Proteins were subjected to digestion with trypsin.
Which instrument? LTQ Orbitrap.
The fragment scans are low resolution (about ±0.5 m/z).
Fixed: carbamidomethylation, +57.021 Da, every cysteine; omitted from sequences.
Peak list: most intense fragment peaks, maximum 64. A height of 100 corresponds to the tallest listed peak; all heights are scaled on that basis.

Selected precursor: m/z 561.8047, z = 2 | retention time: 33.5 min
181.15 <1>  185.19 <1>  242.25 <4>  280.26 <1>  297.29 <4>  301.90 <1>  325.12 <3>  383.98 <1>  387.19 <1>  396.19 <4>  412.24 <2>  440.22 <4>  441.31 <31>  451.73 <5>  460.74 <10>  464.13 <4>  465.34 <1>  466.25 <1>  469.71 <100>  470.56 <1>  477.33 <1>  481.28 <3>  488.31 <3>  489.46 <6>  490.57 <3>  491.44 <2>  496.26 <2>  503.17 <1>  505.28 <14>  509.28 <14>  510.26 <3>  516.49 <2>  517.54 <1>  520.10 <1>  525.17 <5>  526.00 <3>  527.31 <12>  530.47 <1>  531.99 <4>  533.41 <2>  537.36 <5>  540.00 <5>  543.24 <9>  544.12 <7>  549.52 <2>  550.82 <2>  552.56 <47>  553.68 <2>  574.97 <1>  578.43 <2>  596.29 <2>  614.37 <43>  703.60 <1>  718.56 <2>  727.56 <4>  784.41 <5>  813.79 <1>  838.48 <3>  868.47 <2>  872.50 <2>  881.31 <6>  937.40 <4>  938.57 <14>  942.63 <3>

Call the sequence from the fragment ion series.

The neutral mass calculated from the precursor m/z 561.8047 and charge 2+ is 1121.595 Da.

The y-ion series, read from the C-terminus, with a start of 19.018 (water plus a proton):
y? 440.22: +421.20 = residues left unassigned
y? 527.31: +87.09 = S
y? 614.37: +87.06 = S
y? 727.56: +113.19 = L/I
y? 784.41: +56.85 = G
y? 938.57: +154.16 = possibly G + P (order not shown)
Difference between MH+ and the last y ion: 184.03 = possibly A + L/I, or P + S (order not shown)

b series, read from the N-terminus, starting from a proton (1.007):
b? 242.25: +241.24 = possibly K/Q + L/I (order not shown)
b? 396.19: +153.94 = possibly G + P (order not shown)
b? 942.63: +546.44 = residues left unassigned
Last b ion to MH+ minus water: 161.96 = residues left unassigned

b 242.25 plus y 938.57 differs from the neutral mass plus two protons by 57.21 = G
b 242.25 plus y 784.41 differs from the neutral mass plus two protons by 96.95 = P
b 942.63 plus y 440.22 differs from the neutral mass plus two protons by 259.24 = possibly C(+57.02) + V, or K/Q + M (order not shown)

Sequence with mass gaps: [184.03]GPGLSS[259.24][161.96]. Each L may be isoleucine.

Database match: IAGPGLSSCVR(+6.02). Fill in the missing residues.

The gap of 184.03 is IA, calculated 184.121.
The gap of 259.24 is C(+57.02)V, calculated 259.099.
The gap of 161.96 is R(+6.02), calculated 162.121.
Calculated mass 1121.596 Da; observed 1121.595 Da.

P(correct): 0.99
Peak annotations: 242.25: b3, 396.19: b5, 440.22: y3, 441.31: y8^2, 460.74: y9-18^2, 469.71: y9^2, 505.28: y10^2, 509.28: b6 or y4-18, 527.31: y4, 552.56: parent-18^2, 614.37: y5, 727.56: y6, 784.41: y7, 938.57: y9, 942.63: b10